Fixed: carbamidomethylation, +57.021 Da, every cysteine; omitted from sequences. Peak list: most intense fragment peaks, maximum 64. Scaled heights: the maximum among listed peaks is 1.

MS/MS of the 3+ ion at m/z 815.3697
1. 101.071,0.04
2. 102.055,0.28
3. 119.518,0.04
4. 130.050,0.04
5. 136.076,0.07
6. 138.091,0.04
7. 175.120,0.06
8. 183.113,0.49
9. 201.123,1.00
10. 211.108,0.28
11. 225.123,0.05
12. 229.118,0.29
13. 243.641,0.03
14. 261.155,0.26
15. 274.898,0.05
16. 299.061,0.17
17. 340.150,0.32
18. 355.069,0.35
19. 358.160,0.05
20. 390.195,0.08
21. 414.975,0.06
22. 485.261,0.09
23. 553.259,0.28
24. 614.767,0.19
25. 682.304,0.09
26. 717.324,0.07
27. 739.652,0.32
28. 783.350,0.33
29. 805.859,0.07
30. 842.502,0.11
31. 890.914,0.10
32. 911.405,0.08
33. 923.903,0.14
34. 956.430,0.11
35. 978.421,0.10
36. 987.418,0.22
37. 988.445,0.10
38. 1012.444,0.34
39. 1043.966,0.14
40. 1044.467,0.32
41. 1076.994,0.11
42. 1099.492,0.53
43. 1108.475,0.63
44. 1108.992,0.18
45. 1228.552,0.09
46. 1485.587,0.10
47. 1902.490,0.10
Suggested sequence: EVELENDRNM(ox)VSTQTEYENK, 0.99
Modifications: oxidation on M10 | Calculated mass: 2443.0809 Da | Precursor error: +2.6 ppm | Explained intensity: 66% | Bonds covered: 11 of 19 | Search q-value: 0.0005 | From protein: AT22944p (tous, Q8IHA3) | Protein positions: 864-883 | Observed mass: 2443.087 Da
Ions assigned:
201.123  a2
1108.475  y18(2+)
1099.492  b9
1012.444  y8
783.350  y6
340.150  b3-H2O
1044.467  y17(2+) isotope
229.118  b2
553.259  y4
102.055  a1
211.108  b2-H2O
261.155  y2
987.418  y16(2+)
614.767  b10-H2O(2+)
1043.966  y17(2+)
978.421  y16-H2O(2+)
682.304  y5
390.195  y3
911.405  y7
136.076  immonium Y
358.160  b3
101.071  immonium Q

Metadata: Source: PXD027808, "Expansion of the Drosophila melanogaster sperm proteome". The sample under study is from Drosophila melanogaster. Proteomic analysis of sperm isolated from seminal vesicles of Drosophila melanogaster males to expand the sperm proteome. Sperm came from 7-day-old virgin and mated males, about 300 males pooled per replicate, with two biological replicates per condition planned. Recorded for this sample: strain: w1118; material: sperm from seminal vesicles; time: 7 days old; medium: cornmeal medium. Digestion enzyme: trypsin. Instrument of acquisition: Q Exactive.